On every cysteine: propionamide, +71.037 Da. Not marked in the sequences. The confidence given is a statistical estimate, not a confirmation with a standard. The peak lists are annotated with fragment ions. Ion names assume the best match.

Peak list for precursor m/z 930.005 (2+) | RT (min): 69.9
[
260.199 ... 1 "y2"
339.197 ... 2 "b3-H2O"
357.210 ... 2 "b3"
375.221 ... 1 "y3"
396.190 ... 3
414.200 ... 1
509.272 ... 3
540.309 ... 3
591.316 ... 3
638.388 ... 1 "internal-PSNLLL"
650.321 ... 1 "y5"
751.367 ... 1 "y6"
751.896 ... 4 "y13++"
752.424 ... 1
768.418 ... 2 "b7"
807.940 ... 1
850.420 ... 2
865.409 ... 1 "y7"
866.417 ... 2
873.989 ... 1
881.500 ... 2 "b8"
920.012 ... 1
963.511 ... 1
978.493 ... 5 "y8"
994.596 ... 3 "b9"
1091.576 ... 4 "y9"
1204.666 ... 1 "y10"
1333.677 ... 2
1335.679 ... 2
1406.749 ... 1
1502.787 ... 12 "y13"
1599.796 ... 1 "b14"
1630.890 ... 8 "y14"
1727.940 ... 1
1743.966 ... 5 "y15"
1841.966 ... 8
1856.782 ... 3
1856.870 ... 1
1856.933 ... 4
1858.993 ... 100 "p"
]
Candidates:
1. DLKPSNLLLNTTCDLK, possible, 50%
2. DLKPSNLLINTTCDLK, possible, 50%
The sequence fits with Ile and with Leu.
Precursor neutral mass: 1857.995 Da

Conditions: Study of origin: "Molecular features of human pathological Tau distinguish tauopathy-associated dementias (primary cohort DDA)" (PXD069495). Sample source (organism): Homo sapiens. Recorded for this sample: material: cerebral cortex; clinical group: Alzheimer disease; extract: sarkosyl-insoluble fraction. The proteins underwent trypsin digestion. Measured on timsTOF Pro.